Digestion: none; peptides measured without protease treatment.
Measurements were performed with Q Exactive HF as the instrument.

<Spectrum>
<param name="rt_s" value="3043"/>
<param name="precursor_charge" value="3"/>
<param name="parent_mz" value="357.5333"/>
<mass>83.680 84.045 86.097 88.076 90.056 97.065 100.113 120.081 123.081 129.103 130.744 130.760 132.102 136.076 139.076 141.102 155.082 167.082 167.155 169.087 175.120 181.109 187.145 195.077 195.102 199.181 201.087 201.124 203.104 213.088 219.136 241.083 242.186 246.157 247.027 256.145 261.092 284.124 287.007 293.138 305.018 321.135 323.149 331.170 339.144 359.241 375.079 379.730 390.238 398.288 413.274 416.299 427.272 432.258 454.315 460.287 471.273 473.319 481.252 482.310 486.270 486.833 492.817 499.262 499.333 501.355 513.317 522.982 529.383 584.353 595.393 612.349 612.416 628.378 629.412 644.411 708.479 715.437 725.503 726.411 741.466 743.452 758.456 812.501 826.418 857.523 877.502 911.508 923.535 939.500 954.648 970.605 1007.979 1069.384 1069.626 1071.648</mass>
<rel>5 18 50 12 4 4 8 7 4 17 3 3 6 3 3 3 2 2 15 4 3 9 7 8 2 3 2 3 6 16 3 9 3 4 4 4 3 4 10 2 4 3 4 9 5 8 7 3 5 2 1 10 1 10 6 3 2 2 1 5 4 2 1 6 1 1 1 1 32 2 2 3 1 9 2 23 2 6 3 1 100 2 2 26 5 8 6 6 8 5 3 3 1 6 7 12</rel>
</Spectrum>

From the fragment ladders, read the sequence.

From precursor m/z 357.5333 and charge 3+, the neutral mass comes to 1069.578 Da.

y-ion ladder, read starting at the C-terminus, from H2O plus a proton (19.018):
y1 132.102: +113.084 = L/I
y3 416.299: +284.197 = a gap consistent with K + R
y4 529.383: +113.084 = L/I
y5 644.411: +115.028 = D
y6 741.466: +97.055 = P
y7 812.501: +71.035 = A
The last y ion falls 258.08 short of MH+, which corresponds to tentatively E + E

From these steps alone: <258.08>APDL<284.197>L. Leu and Ile weigh the same, so both are written L.

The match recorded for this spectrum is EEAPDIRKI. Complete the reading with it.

EE accounts for the 258.08 gap (calc. 258.085).
RK accounts for the 284.197 gap (calc. 284.196).
The peptide's calculated mass is 1069.577 Da.

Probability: 99%
Peaks accounted for: {"y6": 741.466, "imm(L/I)": 86.097, "y4": 529.383, "y7": 812.501, "y5": 644.411, "imm(E-H2O)": 84.045, "internal-PD": 213.088, "y3": 416.299, "b2-H2O": 241.083, "y8-H2O": 923.535, "y1": 132.102, "b8": 939.500, "internal-APD": 284.124, "y2-H2O": 242.186, "internal-EA": 201.087, "y3-H2O": 398.288, "y8²⁺": 471.273, "internal-DIRK": 513.317}